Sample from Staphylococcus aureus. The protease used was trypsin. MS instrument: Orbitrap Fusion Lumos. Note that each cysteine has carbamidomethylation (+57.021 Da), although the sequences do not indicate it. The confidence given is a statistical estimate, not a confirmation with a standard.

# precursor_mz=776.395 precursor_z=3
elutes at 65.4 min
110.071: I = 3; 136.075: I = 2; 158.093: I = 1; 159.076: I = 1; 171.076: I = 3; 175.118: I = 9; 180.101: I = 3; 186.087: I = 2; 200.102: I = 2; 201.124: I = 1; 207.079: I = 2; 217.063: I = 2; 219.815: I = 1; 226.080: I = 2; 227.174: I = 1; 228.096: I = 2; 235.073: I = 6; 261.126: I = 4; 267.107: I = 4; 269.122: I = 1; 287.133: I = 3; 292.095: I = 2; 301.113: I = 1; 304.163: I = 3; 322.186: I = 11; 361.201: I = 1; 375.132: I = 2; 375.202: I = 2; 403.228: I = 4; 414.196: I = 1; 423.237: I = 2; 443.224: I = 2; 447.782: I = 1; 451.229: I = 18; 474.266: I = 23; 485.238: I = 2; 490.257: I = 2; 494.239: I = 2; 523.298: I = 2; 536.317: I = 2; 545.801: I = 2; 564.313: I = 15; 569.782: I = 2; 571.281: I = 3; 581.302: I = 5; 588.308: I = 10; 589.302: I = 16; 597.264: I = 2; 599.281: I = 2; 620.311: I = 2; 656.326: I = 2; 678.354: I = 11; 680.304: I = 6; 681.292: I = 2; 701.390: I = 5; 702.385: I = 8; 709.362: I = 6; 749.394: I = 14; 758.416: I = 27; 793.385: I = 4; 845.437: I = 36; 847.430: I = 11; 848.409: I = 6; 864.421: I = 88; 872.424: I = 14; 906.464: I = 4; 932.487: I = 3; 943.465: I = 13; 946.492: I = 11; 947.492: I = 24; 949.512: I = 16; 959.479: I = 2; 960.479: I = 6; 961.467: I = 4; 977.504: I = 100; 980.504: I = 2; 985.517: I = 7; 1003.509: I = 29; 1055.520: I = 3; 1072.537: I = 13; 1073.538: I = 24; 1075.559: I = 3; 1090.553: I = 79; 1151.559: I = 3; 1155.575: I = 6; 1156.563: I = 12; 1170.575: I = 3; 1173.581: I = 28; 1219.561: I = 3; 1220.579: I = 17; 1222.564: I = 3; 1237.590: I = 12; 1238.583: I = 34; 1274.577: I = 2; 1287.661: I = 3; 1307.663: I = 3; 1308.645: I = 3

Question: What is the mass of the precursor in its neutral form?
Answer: Using (m/z − 1.00728) × 3, the mass is 2326.163 Da.

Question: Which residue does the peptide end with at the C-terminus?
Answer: The residue is arginine (R).

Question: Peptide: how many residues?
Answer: It contains 22 residues.

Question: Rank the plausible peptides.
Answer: LAHEINADLIM(ox)SGTSGLNAVER - confident, 99%

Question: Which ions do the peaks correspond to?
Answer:
m/z 977.50: b(9)
m/z 864.42: b(8)
m/z 1090.55: y(11)
m/z 845.44: y(8)
m/z 1003.51: y(10)
m/z 1173.58: y(12)-64
m/z 758.42: y(7)
m/z 474.27: y(4)
m/z 451.23: b(4)
m/z 1220.58: b(11)-17
m/z 949.51: a(9)
m/z 564.31: b(5)
m/z 749.39: b(7)
m/z 1072.54: y(11)-18
m/z 1237.59: y(12)
m/z 946.49: y(9)
m/z 678.35: b(6)
m/z 322.19: b(3)
m/z 588.31: y(5)
m/z 175.12: y(1)
m/z 985.52: y(10)-18
m/z 960.48: b(9)-17
m/z 235.07: int(M(ox)S)
m/z 701.39: y(6)
m/z 403.23: y(3)
m/z 267.11: int(HE)
m/z 261.13: int(IM(ox))
m/z 1219.56: y(12)-18
m/z 571.28: y(5)-17
m/z 110.07: imm(H)
m/z 304.16: y(2)
m/z 287.13: y(2)-17
m/z 217.06: int(M(ox)S-18)
m/z 186.09: int(NA)
m/z 536.32: a(5)
m/z 959.48: b(9)-18
m/z 207.08: int(M(ox)S-28)
m/z 545.80: b(10)(2+)
m/z 423.24: a(4)
m/z 292.10: int(M(ox)SG)
m/z 375.20: b(7)(2+)
m/z 301.11: int(NAD)
m/z 159.08: int(GT)
m/z 158.09: y(1)-17
m/z 414.20: int(INAD)
m/z 227.17: int(LI)

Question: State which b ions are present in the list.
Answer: b3, b4, b5, b6, b7, b8, b9 and b10.

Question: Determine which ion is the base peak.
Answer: Assignment for m/z 977.504: b(9), i.e. the first 9 residues (LAHEINADL), charge 1+.